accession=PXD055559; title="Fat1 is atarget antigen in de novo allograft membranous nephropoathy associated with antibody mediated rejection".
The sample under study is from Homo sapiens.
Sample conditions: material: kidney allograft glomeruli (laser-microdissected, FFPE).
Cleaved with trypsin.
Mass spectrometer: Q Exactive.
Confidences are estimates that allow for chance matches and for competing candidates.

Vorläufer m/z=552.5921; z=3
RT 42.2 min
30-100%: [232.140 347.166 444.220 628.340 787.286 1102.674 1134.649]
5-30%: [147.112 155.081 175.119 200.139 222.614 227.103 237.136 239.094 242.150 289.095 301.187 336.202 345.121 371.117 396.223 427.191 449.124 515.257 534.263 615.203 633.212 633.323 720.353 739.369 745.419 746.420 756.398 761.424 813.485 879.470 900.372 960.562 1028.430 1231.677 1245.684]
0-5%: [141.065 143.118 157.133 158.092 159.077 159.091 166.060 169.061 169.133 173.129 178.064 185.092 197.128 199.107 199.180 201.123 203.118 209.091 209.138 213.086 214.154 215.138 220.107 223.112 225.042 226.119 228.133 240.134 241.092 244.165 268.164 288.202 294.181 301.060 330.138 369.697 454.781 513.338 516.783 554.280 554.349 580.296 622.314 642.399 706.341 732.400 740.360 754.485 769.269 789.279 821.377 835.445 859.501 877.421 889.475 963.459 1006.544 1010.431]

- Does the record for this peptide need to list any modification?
  Yes, modified as follows: carbamidomethylation on C1 and carbamidomethylation on C3.

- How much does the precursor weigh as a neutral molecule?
  M = (m/z − 1.00728) × 3 = 1654.754 Da.

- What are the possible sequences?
  C(+57.02)QC(+57.02)PSPGLQLAPDGR
Conf.: high, 99%

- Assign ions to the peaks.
  internal PG (155.081), y1-NH3 (158.092), y1 (175.119), internal PS (185.092), internal PD (213.086), internal LQ-CO (214.154), y4^2 (222.614), y2 (232.140), internal LQ (242.150), internal PGL (268.164), b2 (289.095), y3-NH3 (330.138), internal C(+57.02)PS (345.121), y3 (347.166), y7-H2O^2 (369.697), internal PGLQ (396.223), y4-NH3 (427.191), y4 (444.220), b3 (449.124), y5 (515.257), b5-H2O (615.203), y6 (628.340), b5 (633.212), y7-NH3 (739.369), y7 (756.398), b7-H2O (769.269), b7 (787.286), b8 (900.372), b9 (1028.430)

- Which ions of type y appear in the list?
  y1, y2, y3, y4, y5, y6 and y7.

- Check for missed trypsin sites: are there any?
  Count: 0.